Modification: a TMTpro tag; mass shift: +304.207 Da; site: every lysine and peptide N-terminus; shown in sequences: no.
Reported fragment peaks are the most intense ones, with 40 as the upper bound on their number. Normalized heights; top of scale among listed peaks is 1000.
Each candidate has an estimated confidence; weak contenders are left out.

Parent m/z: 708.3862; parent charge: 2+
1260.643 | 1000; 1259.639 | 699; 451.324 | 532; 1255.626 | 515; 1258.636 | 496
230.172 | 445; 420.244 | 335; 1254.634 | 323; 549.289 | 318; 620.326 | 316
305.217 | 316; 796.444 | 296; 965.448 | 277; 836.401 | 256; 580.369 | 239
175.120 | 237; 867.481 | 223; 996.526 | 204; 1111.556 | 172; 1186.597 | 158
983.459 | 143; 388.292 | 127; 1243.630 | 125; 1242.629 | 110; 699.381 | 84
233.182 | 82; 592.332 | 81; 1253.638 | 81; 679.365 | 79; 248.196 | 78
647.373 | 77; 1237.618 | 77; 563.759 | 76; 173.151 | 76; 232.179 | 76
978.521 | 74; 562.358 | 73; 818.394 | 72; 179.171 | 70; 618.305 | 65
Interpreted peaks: y1 +K at 451.324, y2 +E at 580.369, y4 +SE at 796.444, y5 +A at 867.481, y6 +E at 996.526, b1 +D at 420.244, b2 +E at 549.289, b3 +A at 620.326, b5 +SE at 836.401, b6 +E at 965.448, y2-H2O at 562.358, y6-H2O at 978.521, b5-H2O at 818.394, a3 at 592.332, precursor-H2O 2+ at 699.381, intact tag at 305.217
Peptide matches:
1. DEASEEK (95%)
Formula: C47[13C]14H100N10[15N]4O23; Mass error: +10.0 ppm; Share of listed intensity explained: 41%; Bonds covered: 5 of 6; Source protein: Microtubule-associated protein 1A (Map1a, Q9QYR6); Location: 1513-1519; Protein's organism: Mus musculus; Observed mass: 1414.758 Da; Order not shown by the fragments: S4-E5

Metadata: The sample is from Mus musculus. The sample: run type: fraction series; material: neocortex; fraction: basic pH fraction 20. The peptides come from proteins digested with trypsin. The instrument was Orbitrap Exploris 480, and the fragmentation method was HCD.